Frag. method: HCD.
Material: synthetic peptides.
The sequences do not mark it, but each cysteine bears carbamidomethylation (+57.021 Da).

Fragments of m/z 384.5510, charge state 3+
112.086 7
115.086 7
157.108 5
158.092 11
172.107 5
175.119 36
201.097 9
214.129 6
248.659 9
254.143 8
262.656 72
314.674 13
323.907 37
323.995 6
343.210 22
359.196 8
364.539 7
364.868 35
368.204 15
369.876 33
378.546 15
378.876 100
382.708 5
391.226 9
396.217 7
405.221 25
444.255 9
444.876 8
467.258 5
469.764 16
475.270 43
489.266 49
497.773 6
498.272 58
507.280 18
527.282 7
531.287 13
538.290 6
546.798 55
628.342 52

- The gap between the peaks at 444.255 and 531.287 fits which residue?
  Observed difference: 87.032. Matching residue: serine (S). Residue mass: 87.032.

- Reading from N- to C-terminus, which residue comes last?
  That is arginine (R).

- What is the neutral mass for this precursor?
  Neutral mass = 3 × (m/z − 1.00728) = 1150.631 Da.

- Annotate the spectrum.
  y1 +R: 175.119
y3 +PA: 343.210
y3++: 172.107
y4 +T: 444.255
y5 +S: 531.287
y6 +P: 628.342
y6++: 314.674
y9++ +PGR: 469.764
y10++ +G: 498.272
b2 +RG: 214.129
b4 +PG: 368.204
b5++ +R: 262.656
b8++ +PST: 405.221
b10++ +PA: 489.266
y1-H2O: 157.108
y1-NH3: 158.092
b5-NH3: 507.280
b5-NH3++: 254.143
b8-H2O++: 396.217
prec-H2O+++: 378.546
prec-NH3+++: 378.876
immonium R-NH3: 112.086

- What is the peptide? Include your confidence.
  #1 RGPGRPSTPAR - 99%

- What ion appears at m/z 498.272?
  m/z 498.272 is labelled y10++, which refers to the last 10 residues (GPGRPSTPAR), charge 2+.

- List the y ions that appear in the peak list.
  y1, y3, y4, y5, y6, y9 and y10.

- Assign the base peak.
  Assignment for m/z 378.876: prec-NH3+++, i.e. the whole peptide after loss of ammonia.